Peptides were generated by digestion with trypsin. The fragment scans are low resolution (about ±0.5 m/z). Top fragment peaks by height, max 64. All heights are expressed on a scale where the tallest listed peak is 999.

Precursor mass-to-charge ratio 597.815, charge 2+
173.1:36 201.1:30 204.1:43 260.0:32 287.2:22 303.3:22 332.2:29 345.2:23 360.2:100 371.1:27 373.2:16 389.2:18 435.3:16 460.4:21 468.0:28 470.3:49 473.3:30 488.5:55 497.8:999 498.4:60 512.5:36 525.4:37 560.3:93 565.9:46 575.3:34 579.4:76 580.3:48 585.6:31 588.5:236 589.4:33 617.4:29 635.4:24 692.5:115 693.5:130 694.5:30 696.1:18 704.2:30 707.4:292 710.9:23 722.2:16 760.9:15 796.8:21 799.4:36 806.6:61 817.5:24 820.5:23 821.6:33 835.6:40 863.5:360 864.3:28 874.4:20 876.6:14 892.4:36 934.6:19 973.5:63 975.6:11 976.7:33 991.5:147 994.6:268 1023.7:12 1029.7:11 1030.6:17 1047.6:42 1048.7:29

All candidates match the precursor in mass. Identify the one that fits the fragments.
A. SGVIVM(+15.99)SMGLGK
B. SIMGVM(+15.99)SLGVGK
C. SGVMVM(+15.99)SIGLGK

The peptide is SIMGVM(+15.99)SLGVGK (B).

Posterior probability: 99%
Labelled peaks: y2 204.1 | y3 303.3 | y4 360.2 | y5 473.3 | y6 560.3 | y7 707.4 | y9 863.5 | y10 994.6 | y10++ 497.8 | b2 201.1 | b3 332.2 | b4 389.2 | b6 635.4 | b8 835.6 | b9 892.4 | b10 991.5 | b4-H2O 371.1 | b5-H2O 470.3 | b6-H2O 617.4 | b8-H2O 817.5 | b9-H2O 874.4 | b10-H2O 973.5 | a2 173.1 | a5 460.4 | precursor-H2O++ 588.5 | y9 13C 864.3